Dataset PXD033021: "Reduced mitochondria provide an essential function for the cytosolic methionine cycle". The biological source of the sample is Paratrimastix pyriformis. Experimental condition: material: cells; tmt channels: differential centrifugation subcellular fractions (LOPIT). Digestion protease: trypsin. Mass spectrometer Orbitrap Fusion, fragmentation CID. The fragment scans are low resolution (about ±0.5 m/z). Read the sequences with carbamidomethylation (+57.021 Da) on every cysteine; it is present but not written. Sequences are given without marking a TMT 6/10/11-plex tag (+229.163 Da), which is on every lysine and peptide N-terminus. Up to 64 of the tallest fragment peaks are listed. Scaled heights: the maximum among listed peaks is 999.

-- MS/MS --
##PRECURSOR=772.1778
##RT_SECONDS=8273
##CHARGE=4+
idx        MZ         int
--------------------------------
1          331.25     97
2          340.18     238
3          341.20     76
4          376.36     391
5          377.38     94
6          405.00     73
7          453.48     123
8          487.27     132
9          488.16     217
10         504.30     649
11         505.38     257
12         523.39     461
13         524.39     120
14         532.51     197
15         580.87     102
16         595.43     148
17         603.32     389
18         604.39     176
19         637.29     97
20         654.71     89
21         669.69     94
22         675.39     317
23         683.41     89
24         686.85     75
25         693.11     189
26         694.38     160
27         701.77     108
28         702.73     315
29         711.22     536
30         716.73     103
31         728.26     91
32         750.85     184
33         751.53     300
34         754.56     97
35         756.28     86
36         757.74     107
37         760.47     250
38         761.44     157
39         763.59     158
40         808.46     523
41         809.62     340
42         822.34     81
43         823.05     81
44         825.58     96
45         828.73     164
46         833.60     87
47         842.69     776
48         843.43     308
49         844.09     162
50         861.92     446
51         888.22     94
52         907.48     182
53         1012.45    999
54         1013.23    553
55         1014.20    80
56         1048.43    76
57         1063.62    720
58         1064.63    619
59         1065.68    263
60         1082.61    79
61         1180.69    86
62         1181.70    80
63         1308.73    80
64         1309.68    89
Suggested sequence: TPPPADPSAPLEPLSAQQVEDIVQK (probable)
Modifications: only the fixed ones
Elemental formula: C132[13C]8H227N31[15N]2O44
Monoisotopic mass: 3084.6749 Da
Intensity explained: 44%
Backbone bonds with an ion: 10 of 24
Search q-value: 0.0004
Source protein: Histone deacetylase 6 (PAPYR_8410, A0ABQ8UAP2)
Location: 369-393
Taxon: Paratrimastix pyriformis
Identified fragments:
376.36: y1
504.30: y2
603.32: y3
716.73: y4
842.69: y13^2
907.48: y14^2
1012.45: y16^2
331.25: b1
808.46: b6
405.00: b6^2
701.77: b12^2
750.85: b13^2
487.27: y2-NH3
833.60: y13-H2O^2
675.39: b5-H2O
1063.62: b9 or b19^2
377.38: y1 iso1
505.38: y2 iso1
809.62: b6 iso1